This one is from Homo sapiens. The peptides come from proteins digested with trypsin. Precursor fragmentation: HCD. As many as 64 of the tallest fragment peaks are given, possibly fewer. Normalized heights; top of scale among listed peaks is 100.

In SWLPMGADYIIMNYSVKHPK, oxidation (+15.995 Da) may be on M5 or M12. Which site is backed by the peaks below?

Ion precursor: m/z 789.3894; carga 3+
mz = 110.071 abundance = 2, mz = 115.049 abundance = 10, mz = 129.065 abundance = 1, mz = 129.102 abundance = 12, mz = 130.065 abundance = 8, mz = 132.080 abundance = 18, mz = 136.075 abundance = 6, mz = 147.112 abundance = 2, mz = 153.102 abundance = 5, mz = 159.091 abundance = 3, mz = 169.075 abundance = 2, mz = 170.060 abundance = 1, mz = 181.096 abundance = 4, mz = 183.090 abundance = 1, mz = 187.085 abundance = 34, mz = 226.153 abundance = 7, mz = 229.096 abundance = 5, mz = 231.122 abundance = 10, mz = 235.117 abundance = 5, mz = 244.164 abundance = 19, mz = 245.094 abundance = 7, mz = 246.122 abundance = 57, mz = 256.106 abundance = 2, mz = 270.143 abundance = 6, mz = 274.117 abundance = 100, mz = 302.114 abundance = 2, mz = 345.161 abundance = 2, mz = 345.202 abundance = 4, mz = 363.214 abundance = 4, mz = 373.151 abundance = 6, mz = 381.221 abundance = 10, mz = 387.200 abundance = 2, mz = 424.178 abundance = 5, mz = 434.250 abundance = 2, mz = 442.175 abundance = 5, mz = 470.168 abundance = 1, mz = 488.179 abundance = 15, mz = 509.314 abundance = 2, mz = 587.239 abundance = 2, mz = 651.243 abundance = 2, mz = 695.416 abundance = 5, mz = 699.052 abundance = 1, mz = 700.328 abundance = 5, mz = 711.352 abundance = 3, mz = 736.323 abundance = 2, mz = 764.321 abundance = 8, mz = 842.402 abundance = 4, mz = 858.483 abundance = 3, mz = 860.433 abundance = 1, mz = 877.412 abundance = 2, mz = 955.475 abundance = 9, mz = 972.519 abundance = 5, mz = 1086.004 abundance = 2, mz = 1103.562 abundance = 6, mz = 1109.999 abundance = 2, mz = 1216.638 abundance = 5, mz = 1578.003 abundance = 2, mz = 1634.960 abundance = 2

y9 at 1103.562 and y10 at 1216.638 will fit M5 but will not fit M12. Position of the modification: M5. Written out: SWLPM[Oxidation]GADYIIMNYSVKHPK.

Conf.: fairly confident
Labelled peaks: 110.071 -> imm H, 129.065 -> internal GA, 129.102 -> y1-H2O, 136.075 -> imm Y, 147.112 -> y1, 159.091 -> imm W, 226.153 -> y2-H2O, 235.117 -> internal HP, 244.164 -> y2, 245.094 -> internal PM[Oxidation], 246.122 -> a2, 256.106 -> b2-H2O, 274.117 -> b2, 302.114 -> internal PM[Oxidation]G, 363.214 -> y3-H2O, 373.151 -> internal PM[Oxidation]GA, 381.221 -> y3, 387.200 -> b3, 488.179 -> internal PM[Oxidation]GAD, 509.314 -> y4, 651.243 -> internal PM[Oxidation]GADY, 695.416 -> y6, 858.483 -> y7, 972.519 -> y8, 1103.562 -> y9, 1216.638 -> y10